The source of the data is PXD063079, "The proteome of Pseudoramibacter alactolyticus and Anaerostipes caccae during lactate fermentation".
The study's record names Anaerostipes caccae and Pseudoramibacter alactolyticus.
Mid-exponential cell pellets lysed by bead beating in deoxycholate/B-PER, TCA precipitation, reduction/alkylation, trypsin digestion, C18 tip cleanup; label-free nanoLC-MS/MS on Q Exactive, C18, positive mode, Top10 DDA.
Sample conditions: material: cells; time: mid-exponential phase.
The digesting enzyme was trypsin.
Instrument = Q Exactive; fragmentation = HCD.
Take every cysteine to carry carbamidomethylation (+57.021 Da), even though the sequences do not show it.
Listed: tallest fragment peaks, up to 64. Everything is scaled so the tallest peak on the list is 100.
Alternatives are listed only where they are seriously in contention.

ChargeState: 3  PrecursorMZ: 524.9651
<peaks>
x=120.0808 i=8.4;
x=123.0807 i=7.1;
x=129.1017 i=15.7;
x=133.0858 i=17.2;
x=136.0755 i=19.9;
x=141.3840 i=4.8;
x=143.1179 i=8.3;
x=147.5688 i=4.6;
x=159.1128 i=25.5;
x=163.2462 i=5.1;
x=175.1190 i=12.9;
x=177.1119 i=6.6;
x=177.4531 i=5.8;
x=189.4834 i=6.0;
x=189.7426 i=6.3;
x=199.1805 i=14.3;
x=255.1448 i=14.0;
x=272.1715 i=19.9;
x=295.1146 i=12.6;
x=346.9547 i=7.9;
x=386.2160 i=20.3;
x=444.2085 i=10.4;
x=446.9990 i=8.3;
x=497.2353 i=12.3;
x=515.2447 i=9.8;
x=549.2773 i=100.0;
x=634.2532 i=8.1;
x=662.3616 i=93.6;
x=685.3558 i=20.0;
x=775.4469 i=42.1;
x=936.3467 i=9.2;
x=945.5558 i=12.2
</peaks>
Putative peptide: SVQEALGILLYNPR - confident
PTMs: none; Chemical formula: C71H117N19O21; Theoretical neutral mass: 1571.8671 Da; Precursor mass error: +4.0 ppm; Bonds covered: 10 of 13; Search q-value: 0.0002; Taxon: Anaerostipes caccae; Stretches of unproven order: S1-E4
Peak labels:
<peaks>
x=120.0808 i=8.4 label=n/a;
x=123.0807 i=7.1 label=n/a;
x=129.1017 i=15.7 label=n/a;
x=133.0858 i=17.2 label=n/a;
x=136.0755 i=19.9 label=imm Y;
x=141.3840 i=4.8 label=n/a;
x=143.1179 i=8.3 label=n/a;
x=147.5688 i=4.6 label=n/a;
x=159.1128 i=25.5 label=a(2);
x=163.2462 i=5.1 label=n/a;
x=175.1190 i=12.9 label=y(1);
x=177.1119 i=6.6 label=n/a;
x=177.4531 i=5.8 label=n/a;
x=189.4834 i=6.0 label=n/a;
x=189.7426 i=6.3 label=n/a;
x=199.1805 i=14.3 label=n/a;
x=255.1448 i=14.0 label=y(2)-NH3;
x=272.1715 i=19.9 label=y(2);
x=295.1146 i=12.6 label=n/a;
x=346.9547 i=7.9 label=n/a;
x=386.2160 i=20.3 label=y(3);
x=444.2085 i=10.4 label=b(4);
x=446.9990 i=8.3 label=n/a;
x=497.2353 i=12.3 label=b(5)-H2O;
x=515.2447 i=9.8 label=b(5);
x=549.2773 i=100.0 label=y(4);
x=634.2532 i=8.1 label=n/a;
x=662.3616 i=93.6 label=y(5);
x=685.3558 i=20.0 label=b(7);
x=775.4469 i=42.1 label=y(6);
x=936.3467 i=9.2 label=n/a;
x=945.5558 i=12.2 label=y(8)
</peaks>